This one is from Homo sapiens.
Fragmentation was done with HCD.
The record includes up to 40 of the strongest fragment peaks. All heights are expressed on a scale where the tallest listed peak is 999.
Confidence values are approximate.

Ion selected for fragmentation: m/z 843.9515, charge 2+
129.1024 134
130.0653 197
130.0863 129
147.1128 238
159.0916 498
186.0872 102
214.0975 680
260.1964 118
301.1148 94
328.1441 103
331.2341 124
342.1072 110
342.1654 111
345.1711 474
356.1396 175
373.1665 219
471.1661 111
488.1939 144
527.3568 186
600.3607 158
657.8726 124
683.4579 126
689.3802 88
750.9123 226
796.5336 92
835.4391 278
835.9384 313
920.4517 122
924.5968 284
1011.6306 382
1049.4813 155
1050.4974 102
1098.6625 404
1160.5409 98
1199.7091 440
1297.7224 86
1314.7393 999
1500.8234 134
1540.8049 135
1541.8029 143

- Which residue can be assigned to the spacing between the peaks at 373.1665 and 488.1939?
  Spacing 115.0274 -> aspartate (D), residue mass 115.0269.

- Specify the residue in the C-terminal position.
  Lysine, i.e. K.

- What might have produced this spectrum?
    WWDTSSGALRPVALK, 0.99

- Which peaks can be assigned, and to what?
  129.1024  y1-H2O
130.0863  y1-NH3
147.1128  y1
159.0916  imm(W)
260.1964  y2
331.2341  y3
345.1711  a2
373.1665  b2
488.1939  b3
527.3568  y5
600.3607  y12++
657.8726  y13++
683.4579  y6
750.9123  y14++
796.5336  y7
835.4391  parent-NH3++
835.9384  parent-NH3++ iso1
924.5968  y9
1011.6306  y10
1098.6625  y11
1160.5409  b10
1199.7091  y12
1297.7224  y13-NH3
1314.7393  y13
1500.8234  y14
1540.8049  b14
1541.8029  b14 iso1

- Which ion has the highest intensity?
  The peak at m/z 1314.7393 comes from y13, that is, the last 13 residues (DTSSGALRPVALK), charge 1+.

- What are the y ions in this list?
  y1, y2, y3, y5, y6, y7, y9, y10, y11, y12, y13 and y14.